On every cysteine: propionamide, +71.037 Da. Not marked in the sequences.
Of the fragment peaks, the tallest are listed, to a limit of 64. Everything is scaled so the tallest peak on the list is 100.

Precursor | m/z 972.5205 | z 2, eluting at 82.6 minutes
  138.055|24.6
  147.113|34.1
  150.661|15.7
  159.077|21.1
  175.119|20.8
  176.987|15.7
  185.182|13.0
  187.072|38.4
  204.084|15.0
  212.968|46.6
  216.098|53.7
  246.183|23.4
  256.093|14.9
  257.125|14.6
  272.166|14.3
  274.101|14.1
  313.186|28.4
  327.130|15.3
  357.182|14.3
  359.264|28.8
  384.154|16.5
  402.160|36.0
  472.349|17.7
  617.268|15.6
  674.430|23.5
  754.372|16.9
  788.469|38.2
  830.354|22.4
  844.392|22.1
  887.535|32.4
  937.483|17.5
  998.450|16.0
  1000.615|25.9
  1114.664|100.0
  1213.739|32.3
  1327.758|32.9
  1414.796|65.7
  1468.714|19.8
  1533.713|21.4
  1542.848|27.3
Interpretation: DASQQSNVNLVNAMLLVK
ID confidence: 90%
Also possible: nothing close
PTMs: none
Molecular formula: C82H142N24O28S
Calculated mass: 1943.0146 Da
Precursor error: +6.1 ppm
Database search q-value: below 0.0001
Protein: D-3-phosphoglycerate dehydrogenase (PHGDH, Q5EAD2)
Residues: 381-398
Protein's organism: Bos taurus
Observed mass: 1943.026 Da
Residues the ladder does not order: D1-A2, A13-M14
Assigned peaks:
- y1, 147.113
- y2, 246.183
- y3, 359.264
- y4, 472.349
- y6, 674.430
- y7, 788.469
- y8, 887.535
- y9, 1000.615
- y10, 1114.664
- y11, 1213.739
- y12, 1327.758
- y13, 1414.796
- y14, 1542.848
- b2, 187.072
- b3, 274.101
- b4, 402.160
- b8, 830.354
- b3-H2O, 256.093
- b4-H2O, 384.154
- a2, 159.077
- int SQ, 216.098
- int QQ, 257.125

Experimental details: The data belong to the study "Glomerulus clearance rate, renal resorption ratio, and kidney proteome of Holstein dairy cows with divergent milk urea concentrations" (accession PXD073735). Biological source: Bos taurus. Sample conditions: strain: German Holstein; material: kidney cortex and medulla; medium: total mixed ration, 15% crude protein. The digest was prepared with trypsin. For these measurements the instrument was Q Exactive HF.